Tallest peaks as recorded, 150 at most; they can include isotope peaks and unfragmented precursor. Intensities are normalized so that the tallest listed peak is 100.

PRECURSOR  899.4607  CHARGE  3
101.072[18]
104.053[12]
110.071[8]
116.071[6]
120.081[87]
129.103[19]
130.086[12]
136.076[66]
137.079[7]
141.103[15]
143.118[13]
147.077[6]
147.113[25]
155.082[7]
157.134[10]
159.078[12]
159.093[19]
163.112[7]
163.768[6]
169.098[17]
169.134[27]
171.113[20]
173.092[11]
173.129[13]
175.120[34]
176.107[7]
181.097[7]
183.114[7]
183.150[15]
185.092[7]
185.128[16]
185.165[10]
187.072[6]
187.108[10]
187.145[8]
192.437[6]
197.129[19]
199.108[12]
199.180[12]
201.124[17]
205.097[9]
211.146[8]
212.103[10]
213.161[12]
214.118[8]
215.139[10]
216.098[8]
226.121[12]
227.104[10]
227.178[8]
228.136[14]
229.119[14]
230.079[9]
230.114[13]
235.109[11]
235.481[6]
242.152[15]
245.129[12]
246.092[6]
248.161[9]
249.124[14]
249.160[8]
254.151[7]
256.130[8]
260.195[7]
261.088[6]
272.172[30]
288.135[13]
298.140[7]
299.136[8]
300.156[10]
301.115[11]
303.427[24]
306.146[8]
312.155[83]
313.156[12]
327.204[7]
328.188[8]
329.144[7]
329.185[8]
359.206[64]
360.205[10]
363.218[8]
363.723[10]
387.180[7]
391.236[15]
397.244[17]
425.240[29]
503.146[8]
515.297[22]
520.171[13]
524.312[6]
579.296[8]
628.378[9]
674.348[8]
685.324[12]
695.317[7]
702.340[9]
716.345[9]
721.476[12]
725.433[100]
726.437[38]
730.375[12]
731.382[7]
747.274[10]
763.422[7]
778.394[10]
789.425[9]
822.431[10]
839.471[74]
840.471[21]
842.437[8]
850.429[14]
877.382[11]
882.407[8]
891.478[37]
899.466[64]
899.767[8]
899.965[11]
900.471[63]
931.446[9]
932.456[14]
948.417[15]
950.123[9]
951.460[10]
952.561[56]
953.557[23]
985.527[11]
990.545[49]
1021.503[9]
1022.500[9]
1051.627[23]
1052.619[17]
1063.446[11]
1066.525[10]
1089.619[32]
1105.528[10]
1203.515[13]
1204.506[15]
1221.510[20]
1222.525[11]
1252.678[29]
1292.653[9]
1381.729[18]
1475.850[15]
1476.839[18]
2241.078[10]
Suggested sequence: QEDM(ox)PFLADGTPVDIVLNPLGVPSR
Match confidence: firm, 99%
Calculated monoisotopic mass: 2695.3527 Da
Cleavages seen: 13 of 24
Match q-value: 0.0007
Observed mass: 2695.360 Da
Interpreted peaks: 101.07 a1; 104.05 Imm-M; 120.08 Imm-F; 175.12 y1; 230.11 a2; 245.13 y2-NH3; 254.15 int GVP; 256.13 int GTP; 300.16 int LAD; 312.16 int PVD; 313.16 int PVD iso1; 327.20 int VLN; 328.19 int VDI; 359.21 y3; 360.21 y3 iso1; 363.22 y7++; 425.24 int PVDI; 503.15 b4-NH3; 515.30 y5; 520.17 b4; 524.31 int PVDIV; 628.38 y6; 725.43 y7; 726.44 y7 iso1; 747.27 b6-NH3; 839.47 y8; 840.47 y8 iso1; 877.38 b7; 899.47 parent+++; 948.42 b8; 952.56 y9; 953.56 y9 iso1; 1051.63 y10; 1063.45 b9; 1203.52 b11-H2O; 1221.51 b11; 1475.85 y14

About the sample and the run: Proteolysis was carried out with trypsin. Acquired with HCD fragmentation.